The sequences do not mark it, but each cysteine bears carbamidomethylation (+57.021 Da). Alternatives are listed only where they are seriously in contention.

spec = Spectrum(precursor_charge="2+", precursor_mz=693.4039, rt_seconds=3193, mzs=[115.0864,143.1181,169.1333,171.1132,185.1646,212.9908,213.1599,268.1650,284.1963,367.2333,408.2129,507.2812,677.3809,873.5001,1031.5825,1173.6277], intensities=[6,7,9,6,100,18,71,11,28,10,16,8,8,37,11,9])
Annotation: 185.16 a2+, 213.16 b2+, 873.50 y9+, 284.20 b3+, 408.21 y4+, 268.17 int(PVA), 1031.58 y11+, 367.23 int(PVAV), 1173.63 y13+, 507.28 y5+, 677.38 y7+, 143.12 int(VA-CO), 171.11 int(VA)
Proposed peptides:
1. LVAAGTPVAVVSSSK (0.99)
Chemical formula: C61H108N16O20
Calculated mass: 1384.7926 Da
Mass error: +0.5 ppm
Bond coverage: 7 of 14
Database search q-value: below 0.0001

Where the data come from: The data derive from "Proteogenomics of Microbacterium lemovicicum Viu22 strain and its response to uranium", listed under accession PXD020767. The sample was taken from Microbacterium sp. LEw-1055. Conditions of this sample: strain: Viu22. The proteins were cleaved with trypsin. Data were collected on Q Exactive HF.